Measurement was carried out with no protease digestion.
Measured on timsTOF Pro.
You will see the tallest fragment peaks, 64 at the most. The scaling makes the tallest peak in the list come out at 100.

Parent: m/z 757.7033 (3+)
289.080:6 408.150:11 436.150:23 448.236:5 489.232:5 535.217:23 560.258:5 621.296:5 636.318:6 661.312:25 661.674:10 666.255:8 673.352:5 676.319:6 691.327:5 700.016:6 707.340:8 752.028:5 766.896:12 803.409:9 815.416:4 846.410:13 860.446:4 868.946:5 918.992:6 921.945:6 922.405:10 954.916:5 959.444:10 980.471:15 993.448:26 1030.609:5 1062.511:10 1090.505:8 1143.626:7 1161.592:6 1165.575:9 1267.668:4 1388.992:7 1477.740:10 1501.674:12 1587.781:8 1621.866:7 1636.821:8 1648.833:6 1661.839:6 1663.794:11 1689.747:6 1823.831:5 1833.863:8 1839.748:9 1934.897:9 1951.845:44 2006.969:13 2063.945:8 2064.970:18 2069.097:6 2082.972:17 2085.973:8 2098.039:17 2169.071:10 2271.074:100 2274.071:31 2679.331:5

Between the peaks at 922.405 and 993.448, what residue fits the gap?
That is a gap of 71.043, so it matches alanine (A) (residue mass 71.037).

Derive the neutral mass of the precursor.
The expression (m/z − 1.00728) × 3 evaluates to 2270.088 Da.

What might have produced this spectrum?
{"[Acetyl]-MDFVMKQALGGATKDMGKMLG": "99%"}

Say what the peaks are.
289.080 is b(2)+, 408.150 is a(3)+, 436.150 is b(3)+, 535.217 is b(4)+, 636.318 is y(6)+, 661.674 is y(19)+++, 666.255 is b(5)+, 700.016 is y(20)+++, 752.028 is precursor-NH3+++, 803.409 is y(16)++, 868.946 is y(17)++, 922.405 is b(7)+, 980.471 is y(9)+, 993.448 is b(8)+, 1165.575 is y(12)+, 1477.740 is y(15)+, 1823.831 is b(17)+, 1934.897 is b(18)-NH3+, 2064.970 is b(19)-H2O+, 2082.972 is b(19)+, 2098.039 is y(20)+, 2271.074 is precursor+